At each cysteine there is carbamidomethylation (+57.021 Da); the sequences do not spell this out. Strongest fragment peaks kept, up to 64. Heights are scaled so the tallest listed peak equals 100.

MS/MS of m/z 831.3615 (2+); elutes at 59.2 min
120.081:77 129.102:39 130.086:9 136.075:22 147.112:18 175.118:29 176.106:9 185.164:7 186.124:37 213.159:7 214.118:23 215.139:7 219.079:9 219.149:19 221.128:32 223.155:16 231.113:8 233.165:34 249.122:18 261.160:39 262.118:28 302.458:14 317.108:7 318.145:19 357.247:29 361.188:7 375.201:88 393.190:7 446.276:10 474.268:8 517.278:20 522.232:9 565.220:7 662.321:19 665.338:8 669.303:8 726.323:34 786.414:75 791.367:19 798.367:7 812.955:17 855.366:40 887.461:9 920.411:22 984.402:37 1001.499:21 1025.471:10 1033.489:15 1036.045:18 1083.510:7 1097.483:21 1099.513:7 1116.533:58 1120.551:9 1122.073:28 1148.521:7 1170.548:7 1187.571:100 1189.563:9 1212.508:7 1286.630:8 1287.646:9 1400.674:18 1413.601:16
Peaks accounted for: y1 at 175.118, y3 at 393.190, y4 at 522.232, y5 at 669.303, y6 at 726.323, y7 at 855.366, y8 at 984.402, y9 at 1097.483, y10 at 1212.508, y12 at 1413.601, b2 at 249.122, b5 at 565.220, y6-CH4SO at 662.321, y7-CH4SO at 791.367, y8-CH4SO at 920.411, y9-CH4SO at 1033.489, y10-CH4SO at 1148.521, b2-H2O at 231.113, b3-H2O at 318.145, a2 at 221.128, int. SND at 317.108, immonium F at 120.081
Top candidate: FTSNDLEEGFEAM(+15.99)R (confidence 99%)
Elemental formula: C70H104N18O27S | Theoretical neutral mass: 1660.7039 Da | Precursor mass error: +2.7 ppm | Source protein: N-acetylneuraminate lyase (100115260, A0A7M7G623) | Position in protein: 175-188 | Observed mass: 1660.708 Da | Order not shown by the fragments: F1-T2, S3-N4, A12-M13
Likely also present: IFNVADNTPATCPLK, 2+, precursor 830.92. Ions: y1 at 147.112, b2 at 261.160, y3 at 357.247, b3 at 375.201, b4 at 474.268, y4 at 517.278, y7 at 786.414, y8 at 887.461, y9 at 1001.499, y10 at 1116.533, y11 at 1187.571, y12 at 1286.630, y13 at 1400.674

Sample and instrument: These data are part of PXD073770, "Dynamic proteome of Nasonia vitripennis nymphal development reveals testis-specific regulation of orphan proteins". The material is from Nasonia vitripennis. Proteins were cut into peptides with trypsin. Measured on Q Exactive HF.